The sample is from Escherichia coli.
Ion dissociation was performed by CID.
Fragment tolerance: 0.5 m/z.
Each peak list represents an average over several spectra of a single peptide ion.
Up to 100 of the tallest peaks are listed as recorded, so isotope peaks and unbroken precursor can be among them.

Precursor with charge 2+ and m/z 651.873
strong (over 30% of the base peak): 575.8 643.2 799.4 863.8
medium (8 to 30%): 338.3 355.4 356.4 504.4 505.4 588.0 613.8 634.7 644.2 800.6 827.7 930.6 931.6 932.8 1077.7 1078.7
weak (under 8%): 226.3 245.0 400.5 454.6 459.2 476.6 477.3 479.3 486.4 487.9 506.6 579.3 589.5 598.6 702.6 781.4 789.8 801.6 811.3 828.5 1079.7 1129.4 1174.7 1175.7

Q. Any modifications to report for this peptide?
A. None to report.

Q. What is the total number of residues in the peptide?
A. 11 residues in total.

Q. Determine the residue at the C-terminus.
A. R = arginine.

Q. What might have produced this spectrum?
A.
1. KPFMPLLPGFR [very high, 99%]

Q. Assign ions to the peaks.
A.
589.5: y5
702.6: y6
799.4: y7
400.5: y7 2+
930.6: y8
1077.7: y9
1174.7: y10
588.0: y10 2+
226.3: b2
504.4: b4
827.7: b7
355.4: b3-H2O
356.4: b3-NH3
486.4: b4-H2O
643.2: precursor-H2O 2+
800.6: y7 iso1
931.6: y8 iso1
1078.7: y9 iso1

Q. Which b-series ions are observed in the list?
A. b2, b4 and b7.